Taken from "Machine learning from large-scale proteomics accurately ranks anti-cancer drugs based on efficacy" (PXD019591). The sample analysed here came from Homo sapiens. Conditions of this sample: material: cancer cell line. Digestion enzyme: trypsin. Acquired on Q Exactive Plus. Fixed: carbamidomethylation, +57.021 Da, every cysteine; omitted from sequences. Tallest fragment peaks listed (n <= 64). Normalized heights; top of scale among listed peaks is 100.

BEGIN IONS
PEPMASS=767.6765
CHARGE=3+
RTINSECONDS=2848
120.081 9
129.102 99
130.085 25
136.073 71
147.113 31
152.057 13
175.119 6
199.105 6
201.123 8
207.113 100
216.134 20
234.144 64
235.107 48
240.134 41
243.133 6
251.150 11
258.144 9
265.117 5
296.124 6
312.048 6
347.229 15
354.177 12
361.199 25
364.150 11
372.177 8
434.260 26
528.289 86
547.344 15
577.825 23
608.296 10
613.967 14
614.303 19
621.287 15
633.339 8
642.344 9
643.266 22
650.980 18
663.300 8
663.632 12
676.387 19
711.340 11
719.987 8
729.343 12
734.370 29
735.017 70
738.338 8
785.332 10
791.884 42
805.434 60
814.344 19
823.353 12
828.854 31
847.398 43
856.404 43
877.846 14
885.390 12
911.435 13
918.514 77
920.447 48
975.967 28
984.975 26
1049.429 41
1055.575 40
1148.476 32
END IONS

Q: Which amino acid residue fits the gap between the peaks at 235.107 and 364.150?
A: Between the peaks lies a gap of 129.043, matching glutamate (E), for which the residue mass is 129.043.

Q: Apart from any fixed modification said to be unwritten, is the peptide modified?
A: Yes. Modification entry: phosphorylation on S7.

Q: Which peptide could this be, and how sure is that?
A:
1) AYEKEDS[Phospho]DEVHLEELSLSK	very high, 99%

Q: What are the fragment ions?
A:
129.10	y1-H2O
130.09	y1-NH3
136.07	imm Y
147.11	y1
201.12	LS internal
207.11	a2
216.13	y2-H2O
234.14	y2
235.11	b2
240.13	EK-H2O internal
243.13	LE internal
251.15	HL internal
258.14	EK internal
347.23	y3
364.15	b3
372.18	LEE internal
434.26	y4
528.29	y9++
547.34	y5
577.83	y10++
621.29	b5
633.34	y11-H2O++
642.34	y11++
643.27	b11-H3PO4++
676.39	y6
734.37	y13-H3PO4++
735.02	prec-H3PO4+++
791.88	y14-H3PO4++
805.43	y7
828.85	b14-H3PO4++
856.40	y15-H3PO4++
877.85	b14++
885.39	b15-H3PO4++
918.51	y8
920.45	y16-H3PO4++
984.98	y17-H3PO4++
1055.58	y9
1148.48	b10-H3PO4

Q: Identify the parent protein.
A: Lymphocyte-specific protein 1 (LSP1, P33241), residues 124 to 142.

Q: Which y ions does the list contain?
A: y1, y2, y3, y4, y5, y6, y7, y8, y9, y10 and y11.